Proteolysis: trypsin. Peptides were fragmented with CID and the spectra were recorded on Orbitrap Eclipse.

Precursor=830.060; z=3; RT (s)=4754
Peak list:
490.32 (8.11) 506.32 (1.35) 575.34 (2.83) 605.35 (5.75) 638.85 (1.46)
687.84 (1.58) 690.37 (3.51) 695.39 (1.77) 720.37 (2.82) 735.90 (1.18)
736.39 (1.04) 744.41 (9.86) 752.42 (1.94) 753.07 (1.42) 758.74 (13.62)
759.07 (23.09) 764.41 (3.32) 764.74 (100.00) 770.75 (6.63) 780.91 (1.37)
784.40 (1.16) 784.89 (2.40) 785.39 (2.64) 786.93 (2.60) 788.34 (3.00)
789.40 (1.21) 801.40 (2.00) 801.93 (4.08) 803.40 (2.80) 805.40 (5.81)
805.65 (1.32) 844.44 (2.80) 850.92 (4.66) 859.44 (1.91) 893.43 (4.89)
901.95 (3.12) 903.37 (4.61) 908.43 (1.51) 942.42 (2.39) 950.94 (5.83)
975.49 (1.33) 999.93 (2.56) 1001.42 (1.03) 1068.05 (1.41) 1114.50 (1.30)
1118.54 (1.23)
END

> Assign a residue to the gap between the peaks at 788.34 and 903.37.
The match is aspartate (D): gap 115.03, residue mass 115.03.

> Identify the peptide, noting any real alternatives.
[TMT6plex]-LYS[Phospho]DDNK[TMT6plex]LNS[Phospho]DDNK[TMT6plex] (prob. 99%)

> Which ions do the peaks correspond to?
y2 = 490.32, y3 = 605.35, y4 = 720.37, y6 = 1001.42, y7 = 1114.50, y8^2+ = 736.39, y10^2+ = 850.92, y11^2+ = 908.43, b2 = 506.32, b4 = 788.34, b5 = 903.37, b7^2+ = 687.84, b9^2+ = 801.40, b11^2+ = 942.42, b12^2+ = 999.93, y5-98 = 789.40, y9-98^2+ = 744.41, y9-18^2+ = 784.40, y9-17^2+ = 784.89, y10-98^2+ = 801.93, y11-98^2+ = 859.44, b3-98 = 575.34, b4-98 = 690.37, b5-98 = 805.40, b7-98^2+ = 638.85, b8-98^2+ = 695.39, b9-98^2+ = 752.42, b11-98^2+ = 893.43, b12-98^2+ = 950.94, y9-17^2+ 13C = 785.39

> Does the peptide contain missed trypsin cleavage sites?
Missed cleavages: 1; C-terminal to K7.

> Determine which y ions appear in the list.
y2, y3, y4, y6, y7, y8, y10 and y11.

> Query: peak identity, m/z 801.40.
m/z 801.40: b9^2+, the first 9 residues (LYSDDNKLN), charge 2+.

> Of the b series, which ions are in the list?
b2, b4, b5, b7, b9, b11 and b12.